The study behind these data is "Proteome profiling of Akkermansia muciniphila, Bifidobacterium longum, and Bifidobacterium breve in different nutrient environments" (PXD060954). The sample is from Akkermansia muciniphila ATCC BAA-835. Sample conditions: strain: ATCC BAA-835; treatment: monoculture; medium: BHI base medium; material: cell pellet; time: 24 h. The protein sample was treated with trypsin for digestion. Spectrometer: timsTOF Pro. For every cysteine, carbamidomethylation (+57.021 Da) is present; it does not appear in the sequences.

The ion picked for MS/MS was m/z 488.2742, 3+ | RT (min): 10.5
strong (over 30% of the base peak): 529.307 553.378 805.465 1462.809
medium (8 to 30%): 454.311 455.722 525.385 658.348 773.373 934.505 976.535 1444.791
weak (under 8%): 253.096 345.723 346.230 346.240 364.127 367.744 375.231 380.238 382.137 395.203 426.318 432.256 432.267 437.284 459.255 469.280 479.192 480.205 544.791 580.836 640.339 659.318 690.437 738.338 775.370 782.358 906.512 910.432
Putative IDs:
1. RIAIVHDEPGVTR (confident)
Chemical formula: C63H107N21O19; Monoisotopic mass: 1461.8052 Da; Error: -3.0 ppm; Explained intensity: 88%; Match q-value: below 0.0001; Protein's organism: Akkermansia muciniphila; Observed mass: 1461.801 Da; Order not shown by the fragments: R1-I4, V11-R13
Ions assigned: {"y(3) +VTR": 375.231, "y(4) +G": 432.256, "y(5) +P": 529.307, "y(6) +E": 658.348, "y(7) +D": 773.373, "y(8) +H": 910.432, "y(8)++": 455.722, "b(4)": 454.311, "b(5) +V": 553.378, "b(6) +H": 690.437, "b(6)++": 345.723, "b(7) +D": 805.465, "b(8) +E": 934.505, "b(10)++ +PG": 544.791, "y(6)-H2O": 640.339, "b(4)-NH3": 437.284, "a(4)": 426.318, "a(5)": 525.385, "a(8)": 906.512, "p": 1462.809}